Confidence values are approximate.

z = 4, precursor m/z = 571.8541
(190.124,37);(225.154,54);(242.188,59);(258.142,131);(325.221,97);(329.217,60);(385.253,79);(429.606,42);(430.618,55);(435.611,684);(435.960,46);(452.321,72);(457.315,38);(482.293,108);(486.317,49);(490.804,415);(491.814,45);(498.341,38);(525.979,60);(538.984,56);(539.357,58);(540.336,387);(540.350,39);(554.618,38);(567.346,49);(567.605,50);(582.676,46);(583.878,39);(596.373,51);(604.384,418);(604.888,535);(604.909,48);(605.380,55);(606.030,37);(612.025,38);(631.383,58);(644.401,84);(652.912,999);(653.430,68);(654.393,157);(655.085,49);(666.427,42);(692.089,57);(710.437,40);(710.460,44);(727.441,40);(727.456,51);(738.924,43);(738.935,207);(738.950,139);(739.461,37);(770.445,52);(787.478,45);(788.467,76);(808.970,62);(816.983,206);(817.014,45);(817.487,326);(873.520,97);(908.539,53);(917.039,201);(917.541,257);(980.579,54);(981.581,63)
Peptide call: PILKSLGVGDPKVPRAGTLPLR
Reliability: 99%
Other possibilities: none close
Elemental formula: C104H182N30O27
Monoisotopic mass: 2283.3791 Da
Intensity explained: 81%
Backbone bonds with an ion: 15 of 21
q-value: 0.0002
Taxon: Mus musculus
Measured neutral mass: 2283.387 Da
Assignments:
(190.124,37) = ?;(225.154,54) = ?;(242.188,59) = LK internal;(258.142,131) = SLG internal;(325.221,97) = PKV internal;(329.217,60) = LKS internal;(385.253,79) = y3+;(429.606,42) = ?;(430.618,55) = ?;(435.611,684) = b13+++;(435.960,46) = ?;(452.321,72) = b4+;(457.315,38) = ?;(482.293,108) = y9-NH3++;(486.317,49) = ?;(490.804,415) = y9++;(491.814,45) = ?;(498.341,38) = y4+;(525.979,60) = y15+++;(538.984,56) = ?;(539.357,58) = b5+;(540.336,387) = y10++;(540.350,39) = ?;(554.618,38) = ?;(567.346,49) = precursor-H2O++++;(567.605,50) = precursor-NH3++++;(582.676,46) = y17+++;(583.878,39) = ?;(596.373,51) = ?;(604.384,418) = y11++;(604.888,535) = y11++ isotope;(604.909,48) = ?;(605.380,55) = ?;(606.030,37) = ?;(612.025,38) = ?;(631.383,58) = ?;(644.401,84) = y12-NH3++;(652.912,999) = b13++;(653.430,68) = ?;(654.393,157) = y19+++;(655.085,49) = ?;(666.427,42) = ?;(692.089,57) = y20+++;(710.437,40) = y13++;(710.460,44) = ?;(727.441,40) = y7+;(727.456,51) = ?;(738.924,43) = ?;(738.935,207) = y14++;(738.950,139) = ?;(739.461,37) = ?;(770.445,52) = ?;(787.478,45) = ?;(788.467,76) = y15++;(808.970,62) = ?;(816.983,206) = y16++;(817.014,45) = ?;(817.487,326) = y16++ isotope;(873.520,97) = y17++;(908.539,53) = y18-NH3++;(917.039,201) = y18++;(917.541,257) = y18++ isotope;(980.579,54) = b10+;(981.581,63) = b10+ isotope

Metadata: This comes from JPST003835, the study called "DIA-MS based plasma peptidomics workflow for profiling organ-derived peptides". Species: Mus musculus. Sample conditions: material: kidney; extract: endogenous peptide extract. The peptides under study were measured in the absence of a protease digestion step. Tandem mass spectra were obtained on timsTOF HT.